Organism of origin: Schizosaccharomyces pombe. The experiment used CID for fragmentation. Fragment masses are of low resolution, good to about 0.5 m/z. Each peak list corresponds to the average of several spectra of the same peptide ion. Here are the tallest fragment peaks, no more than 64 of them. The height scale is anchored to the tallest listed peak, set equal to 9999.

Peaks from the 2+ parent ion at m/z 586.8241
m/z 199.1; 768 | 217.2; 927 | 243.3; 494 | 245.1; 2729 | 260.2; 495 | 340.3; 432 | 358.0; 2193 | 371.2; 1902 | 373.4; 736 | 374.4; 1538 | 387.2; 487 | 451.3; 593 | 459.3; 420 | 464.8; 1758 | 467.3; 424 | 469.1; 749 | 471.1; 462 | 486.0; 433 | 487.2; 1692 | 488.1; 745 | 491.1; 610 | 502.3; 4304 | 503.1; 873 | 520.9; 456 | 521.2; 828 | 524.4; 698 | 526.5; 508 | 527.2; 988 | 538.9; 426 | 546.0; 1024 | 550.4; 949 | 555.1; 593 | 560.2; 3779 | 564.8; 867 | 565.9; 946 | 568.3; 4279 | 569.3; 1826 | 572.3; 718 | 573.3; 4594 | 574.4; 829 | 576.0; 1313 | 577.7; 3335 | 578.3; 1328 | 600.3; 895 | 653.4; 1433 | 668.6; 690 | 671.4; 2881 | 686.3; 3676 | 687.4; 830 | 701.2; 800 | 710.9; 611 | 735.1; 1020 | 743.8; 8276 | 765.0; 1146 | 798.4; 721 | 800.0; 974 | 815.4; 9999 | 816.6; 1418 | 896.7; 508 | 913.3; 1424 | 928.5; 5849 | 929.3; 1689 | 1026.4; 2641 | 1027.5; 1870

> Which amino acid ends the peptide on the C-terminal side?
Lysine, written K.

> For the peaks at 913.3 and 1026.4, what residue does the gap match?
Observed difference: 113.1. Matching residue: leucine or isoleucine (L/I). Residue mass: 113.1.

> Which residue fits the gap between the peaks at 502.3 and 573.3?
The spacing of 71.0 matches alanine (A), whose residue mass is 71.0.

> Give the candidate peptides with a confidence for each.
1. DEIELAEILK	very high

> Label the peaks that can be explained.
217.2	a2
245.1	b2
260.2	y2
358.0	b3
373.4	y3
459.3	a4
464.8	y8(2+)
469.1	b4-H2O
487.2	b4
488.1	b4+i
502.3	y4
503.1	y4+i
572.3	a5
573.3	y5
574.4	y5+i
577.7	parent-H2O(2+)
600.3	b5
671.4	b6
686.3	y6
687.4	y6+i
798.4	y7-NH3
815.4	y7
816.6	y7+i
913.3	b8
928.5	y8
1026.4	b9
1027.5	b9+i

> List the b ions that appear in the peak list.
b2, b3, b4, b5, b6, b8 and b9.

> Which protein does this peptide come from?
Serine/threonine-protein kinase cek1 (cek1, P38938), residues 1228 to 1237.

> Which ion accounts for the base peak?
The signal at m/z 815.4 is annotated y7: the last 7 residues (ELAEILK), charge 1+.

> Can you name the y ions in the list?
y2, y3, y4, y5, y6, y7 and y8.